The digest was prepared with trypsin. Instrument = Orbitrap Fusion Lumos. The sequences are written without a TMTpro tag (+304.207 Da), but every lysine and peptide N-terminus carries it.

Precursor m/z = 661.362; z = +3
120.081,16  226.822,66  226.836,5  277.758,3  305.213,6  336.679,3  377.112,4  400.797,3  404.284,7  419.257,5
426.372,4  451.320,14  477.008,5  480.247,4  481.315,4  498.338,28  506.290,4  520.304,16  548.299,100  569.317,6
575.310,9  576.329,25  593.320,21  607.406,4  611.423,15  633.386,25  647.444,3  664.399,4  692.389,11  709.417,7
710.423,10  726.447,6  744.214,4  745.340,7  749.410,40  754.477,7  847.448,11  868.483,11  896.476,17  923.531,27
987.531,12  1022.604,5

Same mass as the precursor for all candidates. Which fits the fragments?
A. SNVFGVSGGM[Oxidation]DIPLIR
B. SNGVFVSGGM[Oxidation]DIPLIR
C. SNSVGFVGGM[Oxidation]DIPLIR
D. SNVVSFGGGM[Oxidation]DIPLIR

C, i.e. SNSVGFVGGM[Oxidation]DIPLIR.

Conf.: 99%
Interpreted peaks: 120.08 -> Imm-F | 305.21 -> whole tag | 377.11 -> GGM[Oxidation]D internal | 481.32 -> y(4)-NH3 | 498.34 -> y(4) | 506.29 -> b(2) | 575.31 -> b(3)-H2O | 593.32 -> b(3) | 611.42 -> y(5) | 692.39 -> b(4) | 709.42 -> y(6)-NH3 | 726.45 -> y(6) | 749.41 -> b(5) | 868.48 -> a(6) | 896.48 -> b(6) | 923.53 -> y(9)-CH4SO | 987.53 -> y(9) | 1022.60 -> y(10)-CH4SO